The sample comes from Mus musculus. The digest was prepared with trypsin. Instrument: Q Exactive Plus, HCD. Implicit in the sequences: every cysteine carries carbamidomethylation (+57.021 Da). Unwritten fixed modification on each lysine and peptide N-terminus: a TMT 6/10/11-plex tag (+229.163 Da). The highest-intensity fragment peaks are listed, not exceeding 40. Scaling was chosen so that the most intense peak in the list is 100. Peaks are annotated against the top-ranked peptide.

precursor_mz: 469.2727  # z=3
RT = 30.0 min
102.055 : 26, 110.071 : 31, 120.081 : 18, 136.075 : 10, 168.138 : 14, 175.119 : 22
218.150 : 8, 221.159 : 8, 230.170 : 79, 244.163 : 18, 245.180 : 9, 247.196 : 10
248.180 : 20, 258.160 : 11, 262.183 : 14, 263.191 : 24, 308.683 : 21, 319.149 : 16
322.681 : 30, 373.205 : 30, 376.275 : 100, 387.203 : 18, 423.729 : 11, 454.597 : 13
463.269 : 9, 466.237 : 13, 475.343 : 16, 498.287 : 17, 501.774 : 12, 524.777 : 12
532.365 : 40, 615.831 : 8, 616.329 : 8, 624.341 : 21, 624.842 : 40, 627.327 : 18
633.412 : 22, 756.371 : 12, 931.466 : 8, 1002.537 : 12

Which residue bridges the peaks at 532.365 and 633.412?
The gap equals 101.047 and corresponds to threonine (T), which has a residue mass of 101.048.

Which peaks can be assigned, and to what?
y1 +K (376.275); y2 +V (475.343); y3 +G (532.365); y4 +T (633.412); b2^2+ +RE (258.160); b3^2+ +E (322.681); b4^2+ +E (387.203); b6 +TG (931.466); b6^2+ (466.237); y7-18 (1002.537); b2-17 (498.287); b3-17 (627.327); b4-17 (756.371); prec-18^3+ (463.269); immonium E (102.055); intact tag (230.170)

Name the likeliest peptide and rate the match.
REEETGVK - 0.99

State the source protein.
Myeloid cell nuclear differentiation antigen-like protein (Mndal, D0QMC3), residues 246 to 253; it is shared, with other genes numbering 2.

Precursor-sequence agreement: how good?
The theoretical m/z is 469.2732, which gives an error of -1.1 ppm.

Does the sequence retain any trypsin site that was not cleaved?
1 in total, after R1.

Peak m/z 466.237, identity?
At m/z 466.237: b6^2+, corresponding to the first 6 residues (REEETG), charge 2+.